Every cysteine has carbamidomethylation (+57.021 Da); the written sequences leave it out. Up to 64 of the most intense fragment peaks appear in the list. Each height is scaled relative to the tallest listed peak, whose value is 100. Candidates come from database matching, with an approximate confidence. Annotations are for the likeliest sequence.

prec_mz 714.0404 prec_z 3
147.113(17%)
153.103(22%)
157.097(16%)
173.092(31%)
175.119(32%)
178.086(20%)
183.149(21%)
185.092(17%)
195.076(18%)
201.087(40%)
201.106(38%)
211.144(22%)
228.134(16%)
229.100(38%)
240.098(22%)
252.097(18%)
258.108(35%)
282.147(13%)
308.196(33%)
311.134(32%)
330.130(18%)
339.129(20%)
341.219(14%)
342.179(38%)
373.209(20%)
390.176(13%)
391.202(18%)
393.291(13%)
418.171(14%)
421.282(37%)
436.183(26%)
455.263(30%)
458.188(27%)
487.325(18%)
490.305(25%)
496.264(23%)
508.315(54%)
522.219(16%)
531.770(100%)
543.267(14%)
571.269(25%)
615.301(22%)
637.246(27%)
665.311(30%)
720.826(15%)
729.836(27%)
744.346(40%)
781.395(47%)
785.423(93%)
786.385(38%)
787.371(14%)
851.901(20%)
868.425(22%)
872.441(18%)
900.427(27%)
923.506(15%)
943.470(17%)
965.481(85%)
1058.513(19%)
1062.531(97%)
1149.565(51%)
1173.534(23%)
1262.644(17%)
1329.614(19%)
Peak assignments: 175.119 (y1) | 496.264 (y4) | 781.395 (y7) | 391.202 (y7^2+) | 868.425 (y8) | 965.481 (y9) | 1062.531 (y10) | 531.770 (y10^2+) | 1149.565 (y11) | 1262.644 (y12) | 785.423 (y15^2+) | 201.087 (b2) | 330.130 (b3) | 458.188 (b4) | 571.269 (b5) | 173.092 (a2) | 282.147 (internal SPP) | 308.196 (internal LPP) | 421.282 (internal LPPL) | 508.315 (internal PPLLS)
Plausible peptides:
1. AEEQLPPLLSPPSPSTPHSR | firm, 99%
Molecular formula: C94H150N26O31
Theoretical neutral mass: 2139.0960 Da
Precursor neutral mass: 2139.099 Da
Order not shown by the fragments: A1-E2, P6-L8, P14-T16, P17-S19

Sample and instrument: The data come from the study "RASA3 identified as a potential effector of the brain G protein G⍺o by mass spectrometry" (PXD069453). Sample origin: Mus musculus. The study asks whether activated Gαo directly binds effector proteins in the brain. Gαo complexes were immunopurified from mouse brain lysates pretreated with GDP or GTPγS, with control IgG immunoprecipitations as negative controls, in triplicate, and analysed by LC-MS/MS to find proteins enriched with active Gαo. Experimental condition: material: whole brain lysate immunoprecipitate; treatment: control IgG IP; extract: gel plug in-gel tryptic digest. Proteins were cut into peptides with trypsin. For these measurements the instrument was Q Exactive Plus and fragmentation was done by HCD.